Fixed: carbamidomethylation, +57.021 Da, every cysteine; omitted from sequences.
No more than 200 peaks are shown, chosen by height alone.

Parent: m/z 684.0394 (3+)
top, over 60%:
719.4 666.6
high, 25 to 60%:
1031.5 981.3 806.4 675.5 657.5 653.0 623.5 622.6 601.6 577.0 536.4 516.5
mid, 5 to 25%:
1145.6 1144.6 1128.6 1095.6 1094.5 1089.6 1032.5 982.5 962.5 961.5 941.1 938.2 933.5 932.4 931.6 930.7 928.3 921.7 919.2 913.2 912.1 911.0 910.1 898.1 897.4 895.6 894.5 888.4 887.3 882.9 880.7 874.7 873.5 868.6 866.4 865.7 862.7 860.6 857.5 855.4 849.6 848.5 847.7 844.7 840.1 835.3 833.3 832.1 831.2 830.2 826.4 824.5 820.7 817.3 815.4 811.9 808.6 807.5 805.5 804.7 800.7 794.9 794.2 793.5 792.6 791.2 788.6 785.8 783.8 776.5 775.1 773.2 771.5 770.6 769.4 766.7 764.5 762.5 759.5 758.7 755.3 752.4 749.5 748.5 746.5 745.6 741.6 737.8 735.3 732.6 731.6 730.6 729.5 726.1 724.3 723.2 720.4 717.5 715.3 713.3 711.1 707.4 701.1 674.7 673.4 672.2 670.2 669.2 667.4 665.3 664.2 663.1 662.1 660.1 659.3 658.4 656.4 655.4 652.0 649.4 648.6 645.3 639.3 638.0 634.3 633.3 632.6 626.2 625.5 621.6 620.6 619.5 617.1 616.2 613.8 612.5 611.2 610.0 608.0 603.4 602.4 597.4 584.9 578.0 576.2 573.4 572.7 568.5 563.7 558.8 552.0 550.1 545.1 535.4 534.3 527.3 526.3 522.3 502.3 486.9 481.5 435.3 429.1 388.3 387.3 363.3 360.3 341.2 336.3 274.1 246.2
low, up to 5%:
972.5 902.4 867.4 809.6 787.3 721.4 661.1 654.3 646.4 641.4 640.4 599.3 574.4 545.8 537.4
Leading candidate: VHVEEIVPSVIEPSFGVGR, probability 0.99
Monoisotopic mass: 2049.0895 Da | Precursor error: +3.4 ppm | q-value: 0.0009
Annotation: [(336.3, "b3"), (535.4, "y5"), (601.6, "b11²⁺"), (622.6, "y12²⁺ or y6"), (657.5, "b12-H2O²⁺"), (666.6, "b12²⁺"), (707.4, "b6"), (719.4, "y7"), (720.4, "y7 iso1"), (758.7, "b14²⁺"), (806.4, "b7"), (807.5, "b7 iso1"), (848.5, "y8"), (849.6, "y8 iso1"), (910.1, "b17²⁺"), (961.5, "y9"), (962.5, "y9 iso1"), (1089.6, "b10")]

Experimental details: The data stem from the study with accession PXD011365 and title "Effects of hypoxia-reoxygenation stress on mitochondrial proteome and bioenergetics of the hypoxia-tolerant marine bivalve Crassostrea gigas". In terms of species, the sample is from Magallana gigas. Conditions of this sample: material: gill mitochondria; extract: phosphoprotein-enriched mitochondrial proteins. Protease: trypsin. Fragment m/z values are accurate only to about 0.5.